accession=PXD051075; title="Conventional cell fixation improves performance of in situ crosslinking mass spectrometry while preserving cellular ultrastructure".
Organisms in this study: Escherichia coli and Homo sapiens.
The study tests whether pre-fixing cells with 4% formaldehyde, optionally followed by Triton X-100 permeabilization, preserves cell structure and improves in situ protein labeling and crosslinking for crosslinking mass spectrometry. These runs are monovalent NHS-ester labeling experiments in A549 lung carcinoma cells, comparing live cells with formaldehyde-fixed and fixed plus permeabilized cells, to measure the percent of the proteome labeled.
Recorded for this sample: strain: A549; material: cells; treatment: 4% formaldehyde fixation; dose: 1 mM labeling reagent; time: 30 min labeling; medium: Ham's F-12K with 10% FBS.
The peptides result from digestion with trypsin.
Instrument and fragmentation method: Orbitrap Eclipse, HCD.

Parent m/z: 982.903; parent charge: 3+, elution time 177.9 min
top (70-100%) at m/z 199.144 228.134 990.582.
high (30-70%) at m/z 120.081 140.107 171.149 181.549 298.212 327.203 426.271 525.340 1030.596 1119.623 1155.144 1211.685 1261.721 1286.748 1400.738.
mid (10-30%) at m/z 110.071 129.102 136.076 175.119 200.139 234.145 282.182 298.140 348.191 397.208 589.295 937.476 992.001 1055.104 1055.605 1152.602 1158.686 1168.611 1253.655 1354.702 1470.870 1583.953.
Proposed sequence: VVVQVLAEEPEAVLK(+56.03)GAKPK(+56.03)LMSAISK (fairly high, 90%)
Mods: propionylation on K15 and propionylation on K20
Chemical formula: C134H232N32O39S
Theoretical neutral mass: 2945.6875 Da
Share of listed intensity explained: 70%
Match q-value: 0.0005
Taxon: Homo sapiens
Stretches of unproven order: P10-V13, G16-A17, P19-I25, S26-K27
Marked peaks: y2 +SK = 234.145, y9 = 1030.596, y10 +K = 1158.686, y12 +GA = 1286.748, y13 +K(+56.03) = 1470.870, y14 +L = 1583.953, y18++ = 990.582, y19++ +E = 1055.104, y20++ +E = 1119.623, y21++ +A = 1155.144, y22++ +L = 1211.685, b2 +VV = 199.144, b3 +V = 298.212, b4 +Q = 426.271, b5 +V = 525.340, y1-H2O = 129.102, a2 = 171.149, internal-AK = 200.139, internal-VQ = 228.134, internal-PK(+56.03) = 282.182, internal-PEA = 298.140, internal-VVQ = 327.203, internal-PEAV = 397.208, y19++ 13C = 1055.605